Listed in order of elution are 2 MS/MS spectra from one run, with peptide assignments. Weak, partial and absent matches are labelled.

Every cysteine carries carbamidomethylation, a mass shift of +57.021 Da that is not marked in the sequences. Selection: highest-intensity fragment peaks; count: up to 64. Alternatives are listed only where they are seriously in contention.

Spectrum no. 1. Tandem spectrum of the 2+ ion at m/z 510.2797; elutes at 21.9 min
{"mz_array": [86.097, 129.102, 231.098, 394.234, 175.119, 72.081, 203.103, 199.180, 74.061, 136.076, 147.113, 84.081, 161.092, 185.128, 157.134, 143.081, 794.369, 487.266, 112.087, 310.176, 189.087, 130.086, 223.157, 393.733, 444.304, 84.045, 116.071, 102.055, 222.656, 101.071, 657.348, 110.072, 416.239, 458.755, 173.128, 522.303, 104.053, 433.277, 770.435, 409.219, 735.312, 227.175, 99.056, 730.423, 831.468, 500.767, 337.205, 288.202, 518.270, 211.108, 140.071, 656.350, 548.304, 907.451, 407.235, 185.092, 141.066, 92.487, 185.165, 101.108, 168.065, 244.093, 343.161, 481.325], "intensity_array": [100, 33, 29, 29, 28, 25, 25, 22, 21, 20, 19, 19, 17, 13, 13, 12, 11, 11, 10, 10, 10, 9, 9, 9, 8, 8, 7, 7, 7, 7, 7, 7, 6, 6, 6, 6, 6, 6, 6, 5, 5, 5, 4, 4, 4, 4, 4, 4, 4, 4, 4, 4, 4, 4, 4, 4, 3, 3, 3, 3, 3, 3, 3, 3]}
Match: TSTGHLIYK - 75%
Fragment ions: 86.097 imm. L/I; 129.102 y1-H2O; 74.061 a1; 136.076 imm. Y; 147.113 y1; 84.081 imm. K-NH3; 161.092 a2; 310.176 y2; 189.087 b2; 130.086 y1-NH3; 110.072 imm. H; 416.239 y7²⁺; 409.219 internal TGHL; 730.423 y6; 831.468 y7; 337.205 y5²⁺; 407.235 y7-H2O²⁺; 101.108 imm. K

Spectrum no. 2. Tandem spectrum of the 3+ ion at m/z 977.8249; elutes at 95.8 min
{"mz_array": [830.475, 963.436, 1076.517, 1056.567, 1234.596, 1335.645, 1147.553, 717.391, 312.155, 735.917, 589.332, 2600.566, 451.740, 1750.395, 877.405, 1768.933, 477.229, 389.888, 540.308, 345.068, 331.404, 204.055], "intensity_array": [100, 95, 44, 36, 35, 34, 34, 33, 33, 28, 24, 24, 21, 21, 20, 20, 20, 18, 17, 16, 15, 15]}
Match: KFQ[+0.9840]ALQIPEPVDTQTSAISAQEAESNK - 80%
Fragment ions: 830.475 b7; 963.436 y9; 1076.517 y10; 1056.567 b9; 1234.596 y12; 1335.645 y13; 1147.553 y11; 717.391 b6; 312.155 internal PVD; 589.332 b5; 477.229 y4

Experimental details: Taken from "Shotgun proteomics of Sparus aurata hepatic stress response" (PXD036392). Source organism: Sparus aurata. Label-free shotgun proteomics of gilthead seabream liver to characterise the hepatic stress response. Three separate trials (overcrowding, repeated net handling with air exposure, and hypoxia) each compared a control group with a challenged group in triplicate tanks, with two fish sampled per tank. Experimental condition: material: liver; trial: net handling; time: 45 days. Peptides were generated by digestion with trypsin. MS used: Q Exactive.